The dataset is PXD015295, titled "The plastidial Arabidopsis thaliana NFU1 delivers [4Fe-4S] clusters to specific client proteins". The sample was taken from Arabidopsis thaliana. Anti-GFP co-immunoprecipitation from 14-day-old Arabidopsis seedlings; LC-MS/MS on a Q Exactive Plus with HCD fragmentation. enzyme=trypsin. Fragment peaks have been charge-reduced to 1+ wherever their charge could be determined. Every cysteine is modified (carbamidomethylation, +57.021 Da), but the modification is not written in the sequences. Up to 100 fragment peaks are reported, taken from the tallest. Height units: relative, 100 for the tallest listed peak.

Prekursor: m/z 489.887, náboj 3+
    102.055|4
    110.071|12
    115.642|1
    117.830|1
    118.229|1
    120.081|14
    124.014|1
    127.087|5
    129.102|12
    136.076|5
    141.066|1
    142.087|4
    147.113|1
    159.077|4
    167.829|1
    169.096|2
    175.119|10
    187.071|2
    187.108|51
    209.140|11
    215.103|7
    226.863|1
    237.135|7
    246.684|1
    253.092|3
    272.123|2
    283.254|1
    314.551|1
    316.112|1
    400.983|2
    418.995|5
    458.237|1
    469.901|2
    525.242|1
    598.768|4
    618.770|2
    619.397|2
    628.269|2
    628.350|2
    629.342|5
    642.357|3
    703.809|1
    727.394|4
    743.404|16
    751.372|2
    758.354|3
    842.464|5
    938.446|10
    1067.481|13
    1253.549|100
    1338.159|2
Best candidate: DVGEEYGGGRGSER 0.90
Mods: none | Elemental formula: C58H90N20O25 | Calculated monoisotopic mass: 1466.6386 Da | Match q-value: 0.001 | Neutral mass: 1466.639 Da | Order not shown by the fragments: D1-V2, Y6-E13
Peak identities: imm. E 102.055, imm. Y 136.076, int(GE-CO) 159.077, y1 175.119, int(GE) 187.071, a2 187.108, b2 215.103, b3 272.123, int(GEE) 316.112, y10-H2O++ 525.242, y11++ 598.768, y12-NH3++ 618.770, y8-NH3 758.354, y9 938.446, y10 1067.481, y12 1253.549